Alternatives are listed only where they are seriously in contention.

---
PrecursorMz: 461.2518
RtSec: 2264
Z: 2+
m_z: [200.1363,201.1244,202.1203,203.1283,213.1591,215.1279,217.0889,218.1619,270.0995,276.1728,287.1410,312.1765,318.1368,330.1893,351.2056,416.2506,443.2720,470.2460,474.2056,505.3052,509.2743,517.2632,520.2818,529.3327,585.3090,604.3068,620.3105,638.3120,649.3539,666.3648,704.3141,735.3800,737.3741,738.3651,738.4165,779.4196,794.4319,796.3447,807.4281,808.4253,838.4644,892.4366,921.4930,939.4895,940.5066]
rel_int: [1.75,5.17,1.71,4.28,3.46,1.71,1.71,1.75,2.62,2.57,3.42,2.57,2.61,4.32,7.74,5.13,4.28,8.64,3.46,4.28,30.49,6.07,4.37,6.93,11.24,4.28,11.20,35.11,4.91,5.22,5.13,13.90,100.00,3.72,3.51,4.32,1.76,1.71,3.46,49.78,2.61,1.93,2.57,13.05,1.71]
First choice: LAVESAGFK
Probability correct: 90%
Alternatives: none close
Modifications: none
Error: -8.3 ppm
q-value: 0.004
Neutral mass: 920.489 Da
Peak identities:
* 276.1728 = y2-H2O
* 351.2056 = y3
* 509.2743 = y5
* 620.3105 = y6-H2O
* 638.3120 = y6
* 737.3741 = y7
* 808.4253 = y8

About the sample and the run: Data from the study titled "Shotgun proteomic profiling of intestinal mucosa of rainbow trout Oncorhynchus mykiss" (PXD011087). Organism of origin: Oncorhynchus mykiss. Sample details: material: posterior intestinal mucosa; treatment: Yersinia ruckeri biotype 2 (A7959-11) bath exposure; time: 3 days post exposure; extract: FASP tryptic digest. Digested with trypsin. Spectrometer: TripleTOF 5600.